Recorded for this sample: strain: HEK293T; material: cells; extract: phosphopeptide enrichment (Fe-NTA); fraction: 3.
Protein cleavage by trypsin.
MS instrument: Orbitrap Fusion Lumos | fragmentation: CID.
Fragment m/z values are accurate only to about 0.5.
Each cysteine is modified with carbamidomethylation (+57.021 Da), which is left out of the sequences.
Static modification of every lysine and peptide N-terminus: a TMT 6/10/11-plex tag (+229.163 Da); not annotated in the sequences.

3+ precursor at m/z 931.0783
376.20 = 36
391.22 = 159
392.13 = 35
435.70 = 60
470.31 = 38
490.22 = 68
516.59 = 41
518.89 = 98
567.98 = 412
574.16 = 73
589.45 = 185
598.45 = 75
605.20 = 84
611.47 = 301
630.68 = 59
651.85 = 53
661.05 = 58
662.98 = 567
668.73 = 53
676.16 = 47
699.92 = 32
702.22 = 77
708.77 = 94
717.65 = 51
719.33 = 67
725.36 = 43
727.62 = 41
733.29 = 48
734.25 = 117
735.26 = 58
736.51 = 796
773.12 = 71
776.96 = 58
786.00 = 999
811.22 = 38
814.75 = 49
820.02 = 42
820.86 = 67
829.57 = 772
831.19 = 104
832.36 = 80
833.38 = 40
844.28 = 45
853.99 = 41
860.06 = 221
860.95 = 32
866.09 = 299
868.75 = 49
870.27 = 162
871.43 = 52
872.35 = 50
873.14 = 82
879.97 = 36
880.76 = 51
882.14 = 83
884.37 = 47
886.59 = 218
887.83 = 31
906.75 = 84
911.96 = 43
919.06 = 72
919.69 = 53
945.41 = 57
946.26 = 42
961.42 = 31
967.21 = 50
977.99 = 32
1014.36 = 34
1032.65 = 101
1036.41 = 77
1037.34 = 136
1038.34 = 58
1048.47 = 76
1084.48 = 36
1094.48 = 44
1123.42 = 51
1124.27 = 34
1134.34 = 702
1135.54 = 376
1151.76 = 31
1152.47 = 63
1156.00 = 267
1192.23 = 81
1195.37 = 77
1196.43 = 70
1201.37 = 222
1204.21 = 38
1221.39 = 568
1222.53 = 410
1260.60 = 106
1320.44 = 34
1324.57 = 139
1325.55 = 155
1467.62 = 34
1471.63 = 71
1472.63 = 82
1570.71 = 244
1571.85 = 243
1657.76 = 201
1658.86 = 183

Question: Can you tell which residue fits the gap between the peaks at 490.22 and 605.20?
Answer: The peaks are 114.98 apart, matching aspartate (D) with residue mass 115.03.

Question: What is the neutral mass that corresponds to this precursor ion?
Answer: The m/z less the proton mass (1.00728), all multiplied by 3, is 2790.213 Da.

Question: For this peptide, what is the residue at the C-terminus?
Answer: R (arginine).

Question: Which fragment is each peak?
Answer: {"y3": 391.22, "y3 13C": 392.13, "y9-H3PO4 2+": 470.31, "y4": 490.22, "y10-H3PO4 2+": 518.89, "y10 2+": 567.98, "b4": 574.16, "y5": 605.20, "y11 2+": 611.47, "b10 2+": 662.98, "y6": 676.16, "b5": 702.22, "y13 2+": 734.25, "b11 2+": 736.51, "b12 2+": 786.00, "b13 2+": 829.57, "y8": 870.27, "y8 13C": 871.43, "b7": 945.41, "b7 13C": 946.26, "b8": 1032.65, "y9": 1037.34, "y9 13C": 1038.34, "y11-H3PO4": 1123.42, "y11-H3PO4 13C": 1124.27, "y10": 1134.34, "b20-H2O 2+": 1192.23, "b20 2+": 1201.37, "y11": 1221.39, "y11 13C": 1222.53, "y12": 1320.44, "b10": 1324.57, "y13": 1467.62, "b11": 1471.63, "b11 13C": 1472.63, "b12": 1570.71, "b12 13C": 1571.85, "b13": 1657.76, "b13 13C": 1658.86}

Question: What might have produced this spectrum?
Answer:
1. DASAQQDSYEFVSPS[Phospho]PPADVSER | 99%

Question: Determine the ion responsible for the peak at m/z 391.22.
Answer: At m/z 391.22: y3, corresponding to the last 3 residues (SER), charge 1+.

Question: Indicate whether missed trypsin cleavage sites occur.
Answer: Zero.